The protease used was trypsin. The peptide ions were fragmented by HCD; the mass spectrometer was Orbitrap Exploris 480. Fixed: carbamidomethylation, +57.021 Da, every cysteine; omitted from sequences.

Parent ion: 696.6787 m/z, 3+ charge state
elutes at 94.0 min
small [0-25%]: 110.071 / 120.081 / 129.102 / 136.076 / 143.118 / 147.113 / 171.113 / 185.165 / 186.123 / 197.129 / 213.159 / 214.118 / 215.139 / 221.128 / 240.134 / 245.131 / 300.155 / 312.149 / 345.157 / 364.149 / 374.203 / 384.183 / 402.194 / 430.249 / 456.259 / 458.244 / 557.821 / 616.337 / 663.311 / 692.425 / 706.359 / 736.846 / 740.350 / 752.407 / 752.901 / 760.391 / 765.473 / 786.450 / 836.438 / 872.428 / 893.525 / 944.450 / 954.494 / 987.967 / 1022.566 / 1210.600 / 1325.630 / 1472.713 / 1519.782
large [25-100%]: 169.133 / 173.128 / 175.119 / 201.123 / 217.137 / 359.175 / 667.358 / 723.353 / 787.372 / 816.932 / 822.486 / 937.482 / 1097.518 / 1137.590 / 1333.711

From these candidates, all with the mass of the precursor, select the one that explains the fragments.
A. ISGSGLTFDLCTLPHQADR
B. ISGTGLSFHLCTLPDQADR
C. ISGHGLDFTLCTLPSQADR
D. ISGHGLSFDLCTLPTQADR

Best fit: A

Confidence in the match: 0.99
Fragment assignments: y1+ 175.119; y6+ 723.353; y7+ 836.438; y8+ 937.482; y9+ 1097.518; y10+ 1210.600; y11+ 1325.630; y11++ 663.311; y12+ 1472.713; y12++ 736.846; y13++ 787.372; y15++ 872.428; y17++ 944.450; y18++ 987.967; b2+ 201.123; b5+ 402.194; b7+ 616.337; b3-H2O+ 240.134; b5-H2O+ 384.183; a2+ 173.128; a5+ 374.203; internal-TFD 364.149; Imm-H 110.071; Imm-F 120.081
Likely interfering peptide: IMNVIGEPVDEAGPLVTAHK (3+), giving y1+ 147.113; b2+ 245.131; b3+ 359.175; y4+ 456.259; b4+ 458.244; y8+ 822.486; y9+ 893.525; y10+ 1022.566; y11+ 1137.590; y13+ 1333.711; y15+ 1519.782